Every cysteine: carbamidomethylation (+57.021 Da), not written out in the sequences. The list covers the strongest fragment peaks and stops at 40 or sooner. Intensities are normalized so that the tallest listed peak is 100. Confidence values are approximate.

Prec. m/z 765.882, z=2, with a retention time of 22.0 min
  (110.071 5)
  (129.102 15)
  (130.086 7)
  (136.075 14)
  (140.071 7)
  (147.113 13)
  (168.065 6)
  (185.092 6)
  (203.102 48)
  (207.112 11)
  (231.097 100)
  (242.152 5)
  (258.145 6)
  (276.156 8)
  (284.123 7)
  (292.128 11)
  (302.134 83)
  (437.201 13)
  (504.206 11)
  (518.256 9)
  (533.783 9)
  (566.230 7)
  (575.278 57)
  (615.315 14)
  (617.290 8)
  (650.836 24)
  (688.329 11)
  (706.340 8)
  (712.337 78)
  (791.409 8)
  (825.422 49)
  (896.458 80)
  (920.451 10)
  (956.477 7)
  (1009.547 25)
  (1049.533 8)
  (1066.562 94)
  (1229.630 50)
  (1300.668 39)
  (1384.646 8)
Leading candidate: TEAYGLALHGNQEK
Chance of being right: 0.99
Elemental formula: C66H103N19O23; Calculated monoisotopic mass: 1529.7474 Da; Explained intensity: 93%; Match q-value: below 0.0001; Species: Sordaria macrospora; Order not fixed by the main ion series: T1-E2, N11-Q12
Interpreted peaks:
- imm H, 110.071
- y1-18, 129.102
- y1-17, 130.086
- imm Y, 136.075
- y1, 147.113
- a2, 203.102
- b2, 231.097
- internal GLA, 242.152
- y2-18, 258.145
- y2, 276.156
- b3-18, 284.123
- internal AYG, 292.128
- b3, 302.134
- b5-18, 504.206
- y4, 518.256
- y10(2+), 533.783
- y5, 575.278
- y11(2+), 615.315
- b6-18, 617.290
- y12(2+), 650.836
- b7-18, 688.329
- b7, 706.340
- y6, 712.337
- y7, 825.422
- y8, 896.458
- b9, 956.477
- y9, 1009.547
- y10-17, 1049.533
- y10, 1066.562
- y11, 1229.630
- y12, 1300.668
- b13, 1384.646

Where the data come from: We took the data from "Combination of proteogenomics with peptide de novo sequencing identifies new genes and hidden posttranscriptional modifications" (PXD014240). Source species: Sordaria macrospora. Sample conditions: strain: R19027 (wild type); genotype: wild type; genome: PRJNA391581; material: mycelium; time: 7 days; medium: BMM liquid medium; method: trypsin digestion, pH 8. Protease used: trypsin.